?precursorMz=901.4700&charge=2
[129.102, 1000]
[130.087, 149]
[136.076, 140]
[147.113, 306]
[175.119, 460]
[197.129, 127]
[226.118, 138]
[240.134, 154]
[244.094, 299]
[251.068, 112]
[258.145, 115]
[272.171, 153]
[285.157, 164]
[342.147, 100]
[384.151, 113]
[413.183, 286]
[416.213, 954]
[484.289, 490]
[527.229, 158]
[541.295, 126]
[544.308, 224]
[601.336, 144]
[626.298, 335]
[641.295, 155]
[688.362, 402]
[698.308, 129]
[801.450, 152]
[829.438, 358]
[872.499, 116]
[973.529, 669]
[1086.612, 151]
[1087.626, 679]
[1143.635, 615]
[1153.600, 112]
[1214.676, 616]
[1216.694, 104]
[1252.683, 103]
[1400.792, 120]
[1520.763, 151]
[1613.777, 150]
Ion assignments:
- y1-H2O, 129.102
- y4, 416.213
- y10, 973.529
- y13, 1214.676
- y12, 1143.635
- y7, 688.362
- y1, 147.113
- int. GGE, 244.094
- y5, 544.308
- b8-H2O, 641.295
- int. SVA-H2O, 240.134
- y8, 801.450
- y11, 1086.612
- y1-NH3, 130.087
- y6, 601.336
- b9-H2O, 698.308
- y15, 1400.792
- y9, 872.499
- int. SVA, 258.145
- b5-H2O, 384.151
Leading candidate: SAGGESVAGITAISGKPGDK - 99%
Modified residues: none
Explained intensity: 60%
Backbone bonds with an ion: 12 of 19
Organism: Homo sapiens
Measured neutral mass: 1800.925 Da
Residues the ladder does not order: S1-E5, S6-V7, P17-D19

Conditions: Organism(s): Homo sapiens. Recorded for this sample: material: colon mucosa biopsy (sigmoid); clinical group: ulcerative colitis (non-inflamed tissue); method: nanoLC C18, Q Exactive Plus, positive DDA, label-free. The technique used to fragment the peptides was HCD.